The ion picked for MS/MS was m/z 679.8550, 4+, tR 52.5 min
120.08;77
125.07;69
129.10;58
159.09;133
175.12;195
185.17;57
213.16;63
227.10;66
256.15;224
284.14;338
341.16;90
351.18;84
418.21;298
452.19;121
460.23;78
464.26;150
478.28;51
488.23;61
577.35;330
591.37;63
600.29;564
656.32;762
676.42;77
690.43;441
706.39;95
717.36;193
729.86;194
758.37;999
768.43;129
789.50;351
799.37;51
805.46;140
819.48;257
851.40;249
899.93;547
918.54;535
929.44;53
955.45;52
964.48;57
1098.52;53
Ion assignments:
- 175.12: y1
- 418.21: y3
- 717.36: y6
- 929.44: y8
- 656.32: y11^2
- 729.86: y12^2
- 758.37: y13^2
- 851.40: y14^2
- 899.93: y15^2
- 600.29: y15^3
- 351.18: b3
- 464.26: b4
- 577.35: b5
- 690.43: b6
- 789.50: b7
- 918.54: b8
- 955.45: y16-18^2
- 185.17: internal LV-28
- 213.16: internal LV
- 227.10: internal EP
- 256.15: internal PW-28
- 284.14: internal PW
- 341.16: internal PWG
- 478.28: internal NHLI
- 488.23: internal PWGF
- 120.08: F immonium
- 159.09: W immonium
First choice: VNHLILVEPWGFPERPDLADQDR - 0.99
Mods: none
Elemental formula: C123H186N34O36
Theoretical neutral mass: 2715.3769 Da
Error: +5.1 ppm
Explained intensity: 85%
Neutral mass: 2715.391 Da
Order not shown by the fragments: V1-H3, P13-R15, P16-D17, L18-D20, Q21-D22

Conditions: The sample is from Homo sapiens. Proteolysis: trypsin. The data were collected using HCD fragmentation.